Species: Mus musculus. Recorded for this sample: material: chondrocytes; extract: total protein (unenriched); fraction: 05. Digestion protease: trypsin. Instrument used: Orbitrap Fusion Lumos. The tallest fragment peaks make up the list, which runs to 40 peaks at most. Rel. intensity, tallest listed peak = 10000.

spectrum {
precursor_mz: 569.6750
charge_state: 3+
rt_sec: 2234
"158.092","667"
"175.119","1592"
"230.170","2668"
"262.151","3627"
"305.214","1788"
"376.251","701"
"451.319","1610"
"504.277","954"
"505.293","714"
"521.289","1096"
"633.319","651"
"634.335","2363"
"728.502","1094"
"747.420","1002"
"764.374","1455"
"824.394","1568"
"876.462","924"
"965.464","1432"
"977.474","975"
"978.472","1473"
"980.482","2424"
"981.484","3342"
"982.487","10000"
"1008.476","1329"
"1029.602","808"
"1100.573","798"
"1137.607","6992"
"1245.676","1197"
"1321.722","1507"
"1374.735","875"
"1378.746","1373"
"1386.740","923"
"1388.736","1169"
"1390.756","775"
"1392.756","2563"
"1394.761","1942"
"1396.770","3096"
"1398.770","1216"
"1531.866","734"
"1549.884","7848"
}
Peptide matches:
- [TMTpro]-SESESK[TMTpro]K[TMTpro], probability 40%
- [TMTpro]-TDTSDK[TMTpro]K[TMTpro], probability 20%
More than one sequence is compatible with the scan.
Neutral mass: 1706.003 Da
Ion assignments for the leading candidate: 451.319 y1 | 521.289 b2 | 824.394 b5 | 305.214 whole tag
Further peaks fit a co-eluting peptide: [TMTpro]-AEELESR (2+, m/z 569.31): 175.119 y1 | 262.151 y2 | 504.277 y4 | 505.293 b2 | 633.319 y5 | 634.335 b3 | 747.420 b4 | 876.462 b5